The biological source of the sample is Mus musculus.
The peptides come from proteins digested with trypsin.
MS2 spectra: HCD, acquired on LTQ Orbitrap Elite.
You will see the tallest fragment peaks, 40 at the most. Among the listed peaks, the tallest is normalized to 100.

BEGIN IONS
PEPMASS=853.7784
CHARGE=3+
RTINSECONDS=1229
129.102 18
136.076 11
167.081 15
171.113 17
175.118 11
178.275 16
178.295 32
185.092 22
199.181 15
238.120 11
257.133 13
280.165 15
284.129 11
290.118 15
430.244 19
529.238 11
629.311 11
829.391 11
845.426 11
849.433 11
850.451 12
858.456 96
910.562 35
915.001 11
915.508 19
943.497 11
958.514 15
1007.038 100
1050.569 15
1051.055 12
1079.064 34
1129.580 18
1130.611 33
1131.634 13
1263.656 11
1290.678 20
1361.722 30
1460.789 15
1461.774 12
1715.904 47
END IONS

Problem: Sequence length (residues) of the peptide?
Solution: A total of 24 residues.

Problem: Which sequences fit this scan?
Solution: LGMTGSPSLPSAVAC(cam)GYPVRKPWK (0.99)

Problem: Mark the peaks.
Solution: y3 430.244, y7 910.562, y10 1290.678, y11 1361.722, y12 1460.789, y15 1715.904, y15++ 858.456, y16++ 915.001, y17++ 958.514, y18++ 1007.038, y19++ 1050.569, y20++ 1079.064, y21++ 1129.580, b2 171.113, y1-H2O 129.102, b6-H2O 529.238, int. SP-H2O 167.081, int. SP 185.092, int. GMT 290.118, Y immonium 136.076, y16++ isotope 915.508

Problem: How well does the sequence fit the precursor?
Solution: That is an error of -0.2 ppm, since the calculated m/z is 853.7785.

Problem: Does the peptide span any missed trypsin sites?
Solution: Yes, 1: after R20.